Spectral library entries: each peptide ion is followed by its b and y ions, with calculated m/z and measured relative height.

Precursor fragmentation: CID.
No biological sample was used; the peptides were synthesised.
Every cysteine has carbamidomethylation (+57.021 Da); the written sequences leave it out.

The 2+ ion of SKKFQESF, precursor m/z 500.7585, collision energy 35
166.086	170	y1
216.134	70	b2
253.118	130	y2
310.182	10	b5++
344.229	30	b3
374.703	20	b6++
382.161	40	y3
393.195	879	y6++
418.219	220	b7++
457.243	130	y7++
491.298	999	b4
510.219	20	y4
619.356	50	b5
657.288	30	y5
748.399	130	b6
785.383	839	y6
835.431	70	b7

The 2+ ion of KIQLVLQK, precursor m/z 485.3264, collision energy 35
147.113	40	y1
242.186	80	b2
275.171	40	y2
370.245	40	b3
388.255	140	y3
421.279	999	y7++
582.397	160	b5
600.408	150	y5
695.481	130	b6
728.466	410	y6
823.540	140	b7
841.551	370	y7

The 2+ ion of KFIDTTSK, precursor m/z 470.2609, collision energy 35
234.145	31	y2
276.171	61	b2
389.255	31	b3
436.240	307	y4
504.282	200	b4
551.267	92	y5
664.351	446	y6
706.377	15	b6
793.409	46	b7
811.420	999	y7

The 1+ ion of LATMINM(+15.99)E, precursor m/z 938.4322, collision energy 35
286.176	20	b3
295.096	50	y2
409.139	559	y3
417.217	80	b4
522.223	400	y4
530.301	170	b5
644.344	300	b6
653.263	380	y5
754.311	999	y6
791.379	450	b7
825.348	10	y7

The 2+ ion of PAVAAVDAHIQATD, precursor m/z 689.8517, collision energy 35
235.092	70	y2
268.166	160	b3
306.130	80	y3
339.203	140	b4
410.240	260	b5
416.719	80	b9++
434.188	80	y4
473.261	40	b10++
485.235	20	y9++
509.308	240	b6
520.754	20	y10++
537.291	480	b11++
547.272	70	y5
556.273	410	y11++
572.809	999	b12++
605.807	60	y12++
623.333	969	b13++
624.335	220	b7
641.325	50	y13++
695.372	10	b8
755.368	190	y7
832.431	130	b9
870.395	350	y8
945.515	310	b10
969.464	370	y9
1040.501	300	y10
1073.574	480	b11
1111.538	250	y11
1144.611	230	b12
1210.606	130	y12
1281.643	10	y13

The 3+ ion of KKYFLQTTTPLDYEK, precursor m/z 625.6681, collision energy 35
340.710	10	b5++
382.695	260	y6++
404.739	70	b6++
420.261	10	b3
433.219	100	y7++
439.219	100	y3
455.263	80	b7++
483.743	50	y8++
505.787	140	b8++
534.266	80	y9++
554.246	50	y4
556.311	519	b9++
567.329	30	b4
598.296	80	y10++
604.837	220	b10++
661.379	40	b11++
667.330	40	y5
680.413	80	b5
718.893	120	b12++
728.372	10	y12++
764.383	999	y6
800.424	40	b13++
808.472	90	b6
809.904	40	y13++
864.946	60	b14++
865.430	490	y7
873.951	100	y14++
909.519	60	b7
966.478	190	y8
1010.567	30	b8
1067.526	170	y9
1111.615	60	b9

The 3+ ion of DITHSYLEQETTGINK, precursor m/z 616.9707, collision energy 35
187.624	22	y3++
229.118	45	b2
234.116	34	b4++
261.156	135	y2
266.658	11	y5++
277.632	11	b5++
330.166	22	b3
359.164	79	b6++
374.240	101	y3
381.703	34	y7++
415.706	135	b7++
431.261	292	y4
445.733	213	y8++
467.225	45	b4
480.227	404	b8++
510.254	112	y9++
532.309	337	y5
544.256	314	b9++
554.257	258	b5
566.796	45	y10++
608.778	999	b10++
633.357	483	y6
659.302	168	b11++
691.844	90	y12++
709.825	67	b12++
717.320	123	b6
738.336	101	b13++
760.373	34	y13++
762.399	270	y7
794.878	415	b14++
810.897	67	y14++
830.404	258	b7
851.900	112	b15++
867.439	22	y15++
890.458	101	y8
959.447	303	b8
1087.505	101	b9

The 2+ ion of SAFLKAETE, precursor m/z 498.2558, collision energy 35
148.060	60	y1
159.076	90	b2
249.108	130	y2
306.145	210	b3
378.151	20	y3
419.229	999	b4
424.729	120	b8++
449.188	230	y4
454.740	150	y8++
547.324	60	b5
577.283	340	y5
618.361	40	b6
690.367	430	y6
747.404	250	b7
837.435	679	y7
848.451	250	b8

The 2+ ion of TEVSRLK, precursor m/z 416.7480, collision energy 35
147.113	40	y1
231.098	490	b2
260.197	30	y2
287.153	10	b5++
301.703	160	y5++
330.166	60	b3
343.695	20	b6++
366.224	90	y6++
503.330	370	y4
573.299	50	b5
602.398	999	y5
686.383	110	b6
731.441	30	y6